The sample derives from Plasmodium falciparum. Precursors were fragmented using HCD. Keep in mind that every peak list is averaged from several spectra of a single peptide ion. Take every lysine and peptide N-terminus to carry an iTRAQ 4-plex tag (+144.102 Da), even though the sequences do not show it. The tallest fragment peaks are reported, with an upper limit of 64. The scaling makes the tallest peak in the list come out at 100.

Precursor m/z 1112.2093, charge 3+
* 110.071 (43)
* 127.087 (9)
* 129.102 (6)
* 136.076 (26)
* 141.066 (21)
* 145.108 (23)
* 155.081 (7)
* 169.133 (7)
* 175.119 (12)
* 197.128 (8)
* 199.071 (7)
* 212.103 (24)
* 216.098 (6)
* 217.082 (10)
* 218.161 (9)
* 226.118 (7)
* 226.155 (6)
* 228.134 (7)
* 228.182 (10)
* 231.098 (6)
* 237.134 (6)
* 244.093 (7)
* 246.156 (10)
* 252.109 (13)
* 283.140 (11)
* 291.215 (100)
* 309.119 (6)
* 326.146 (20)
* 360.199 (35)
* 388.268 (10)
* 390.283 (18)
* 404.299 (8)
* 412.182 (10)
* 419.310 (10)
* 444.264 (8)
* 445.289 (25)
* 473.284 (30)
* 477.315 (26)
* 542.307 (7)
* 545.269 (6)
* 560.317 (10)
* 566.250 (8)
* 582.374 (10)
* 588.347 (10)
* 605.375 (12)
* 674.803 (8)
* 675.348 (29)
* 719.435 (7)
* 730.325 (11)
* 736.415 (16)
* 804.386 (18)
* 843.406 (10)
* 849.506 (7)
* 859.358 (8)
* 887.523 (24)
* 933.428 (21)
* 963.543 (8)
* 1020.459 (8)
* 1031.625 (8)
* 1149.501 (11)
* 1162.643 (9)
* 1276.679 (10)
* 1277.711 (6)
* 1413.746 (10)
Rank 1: TNISDEESEQATEMLVHNAQNLMQSVK (confidence 0.99)
Modified residues: only the fixed ones; Calculated monoisotopic mass: 3333.6061 Da; Share of listed intensity explained: 62%; Cleavages seen: 19 of 26; Order not fixed by the main ion series: Q10-V16, A19-Q20
Ion assignments: 291.215 -> y1, 110.071 -> Imm-H, 360.199 -> b2, 473.284 -> b3, 675.348 -> b5, 477.315 -> y3, 445.289 -> a3, 145.108 -> cleaved tag, 933.428 -> b7, 390.283 -> y2, 804.386 -> b6, 736.415 -> y5, 252.109 -> int HN, 605.375 -> y4, 1149.501 -> b9, 246.156 -> b1, 1276.679 -> y10, 560.317 -> b4, 588.347 -> y4-NH3, 217.082 -> int ES, 1413.746 -> y11, 218.161 -> a1, 1162.643 -> y9, 1020.459 -> b8, 963.543 -> y7, 542.307 -> b4-H2O, 199.071 -> int ES-H2O, 228.134 -> int NI, 849.506 -> y6, 231.098 -> int TE, 216.098 -> int QS, 237.134 -> int VH